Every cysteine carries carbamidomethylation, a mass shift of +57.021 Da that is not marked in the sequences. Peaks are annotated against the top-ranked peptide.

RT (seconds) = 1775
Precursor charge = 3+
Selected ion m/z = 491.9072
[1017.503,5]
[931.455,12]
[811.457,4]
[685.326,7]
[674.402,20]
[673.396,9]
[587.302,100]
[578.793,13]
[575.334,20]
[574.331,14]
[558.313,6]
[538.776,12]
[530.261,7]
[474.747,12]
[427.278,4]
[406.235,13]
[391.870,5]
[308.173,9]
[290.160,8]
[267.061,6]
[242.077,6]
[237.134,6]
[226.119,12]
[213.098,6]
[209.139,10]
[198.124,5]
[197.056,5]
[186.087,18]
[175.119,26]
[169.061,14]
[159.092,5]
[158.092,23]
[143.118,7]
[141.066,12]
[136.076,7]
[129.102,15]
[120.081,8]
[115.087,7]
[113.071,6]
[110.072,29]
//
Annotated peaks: 587.302 = y(9)^2+, 175.119 = y(1), 158.092 = a(2), 186.087 = b(2), 169.061 = b(2)-NH3, 578.793 = y(9)-NH3^2+, 226.119 = PQ internal, 931.455 = y(7)-NH3, 474.747 = y(7)^2+, 538.776 = y(8)^2+, 530.261 = y(8)-NH3^2+, 558.313 = y(4)-NH3, 391.870 = y(9)^3+, 198.124 = PQ-CO internal, 427.278 = y(3)-NH3
Candidates, best first:
  NADPQCNVMLRR (confident)
PTMs: only the fixed ones
Chemical formula: C58H100N22O19S2
Theoretical neutral mass: 1472.6977 Da
Mass error: +1.4 ppm
Matched intensity: 52%
Bond coverage: 5 of 11
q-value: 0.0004
Protein match: SAM-dependent MTase RsmB/NOP-type domain-containing protein (DPMN_169396, A0A9D4IC68)
Organism: Dreissena polymorpha
Neutral mass: 1472.700 Da

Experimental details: Source organism: Dreissena polymorpha. Proteins were subjected to digestion with trypsin. The experiment used Q Exactive HF as its mass spectrometer.